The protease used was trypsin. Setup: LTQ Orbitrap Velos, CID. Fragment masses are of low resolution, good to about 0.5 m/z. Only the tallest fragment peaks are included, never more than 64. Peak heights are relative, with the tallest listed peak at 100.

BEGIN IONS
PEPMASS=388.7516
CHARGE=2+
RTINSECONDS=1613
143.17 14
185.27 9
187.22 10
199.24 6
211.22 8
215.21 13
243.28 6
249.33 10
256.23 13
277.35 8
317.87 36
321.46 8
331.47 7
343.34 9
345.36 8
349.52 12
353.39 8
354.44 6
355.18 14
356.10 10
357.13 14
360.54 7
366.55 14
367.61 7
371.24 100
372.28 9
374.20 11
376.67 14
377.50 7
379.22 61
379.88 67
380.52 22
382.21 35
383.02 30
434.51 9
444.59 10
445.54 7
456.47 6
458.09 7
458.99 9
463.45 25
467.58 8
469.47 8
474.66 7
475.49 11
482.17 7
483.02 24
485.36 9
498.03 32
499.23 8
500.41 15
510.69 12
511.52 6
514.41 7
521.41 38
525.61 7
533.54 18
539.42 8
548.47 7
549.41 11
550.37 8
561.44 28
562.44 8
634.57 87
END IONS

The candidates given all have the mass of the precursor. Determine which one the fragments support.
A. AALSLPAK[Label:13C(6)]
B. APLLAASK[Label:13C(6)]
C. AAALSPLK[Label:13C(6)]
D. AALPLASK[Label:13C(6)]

Option A. Matched b and y ions by option: 10 for A, 2 for B, 5 for C and 6 for D.

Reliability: 0.95
Peak labels:
143.17 b2
256.23 b3
317.87 y6 2+
321.46 y3
343.34 b4
353.39 y7 2+
379.88 precursor-H2O 2+
434.51 y4
456.47 b5
521.41 y5
634.57 y6